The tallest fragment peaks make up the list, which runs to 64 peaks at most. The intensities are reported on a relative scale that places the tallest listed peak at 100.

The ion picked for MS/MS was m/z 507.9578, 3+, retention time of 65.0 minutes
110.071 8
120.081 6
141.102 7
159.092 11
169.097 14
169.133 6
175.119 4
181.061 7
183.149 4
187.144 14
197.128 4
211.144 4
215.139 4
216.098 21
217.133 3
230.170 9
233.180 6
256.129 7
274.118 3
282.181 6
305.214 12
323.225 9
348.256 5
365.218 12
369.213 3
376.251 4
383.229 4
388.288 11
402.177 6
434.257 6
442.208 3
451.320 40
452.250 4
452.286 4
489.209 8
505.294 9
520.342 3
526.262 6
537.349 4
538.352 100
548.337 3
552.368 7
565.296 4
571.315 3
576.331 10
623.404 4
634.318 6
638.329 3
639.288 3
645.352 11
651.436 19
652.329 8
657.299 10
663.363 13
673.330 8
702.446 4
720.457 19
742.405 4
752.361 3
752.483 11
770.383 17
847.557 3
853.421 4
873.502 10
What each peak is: 451.320 (y1 +K[TMTpro]) | 538.352 (y2 +S) | 651.436 (y3 +I) | 752.483 (y4 +T) | 216.098 (b2 +SQ) | 402.177 (b3 +W) | 489.209 (b4 +S) | 657.299 (b6 +PA) | 770.383 (b7 +L) | 520.342 (y2-18) | 847.557 (y5-18) | 639.288 (b6-18) | 853.421 (b8-18) | 141.102 (internal PA-28) | 169.097 (internal PA) | 187.144 (internal LT-28) | 197.128 (internal LT-18) | 215.139 (internal LT) | 256.129 (internal SPA) | 274.118 (internal WS) | 282.181 (internal PAL) | 369.213 (internal SPAL) | 383.229 (internal PALT) | 442.208 (internal WSPA) | 159.092 (Imm-W) | 305.214 (tag ion)
Suggested sequence: SQWSPALTISK[TMTpro] - 99%
Modified residues: a TMTpro tag on K11
Formula: C63[13C]7H113N15[15N]2O20
Error: -0.5 ppm
Explained intensity: 57%
Backbone bonds with an ion: 8 of 10
Order not shown by the fragments: S1-Q2, P5-A6

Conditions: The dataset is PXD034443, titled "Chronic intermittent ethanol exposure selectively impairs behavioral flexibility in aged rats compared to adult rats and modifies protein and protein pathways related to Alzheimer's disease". Taxonomy: Rattus norvegicus. Sample details: material: hippocampus; time: aged (70 weeks old at start); tmt mix: ethanol gavage and water gavage rats; fraction: 17. Protease: trypsin. Instrument for these spectra: Q Exactive HF.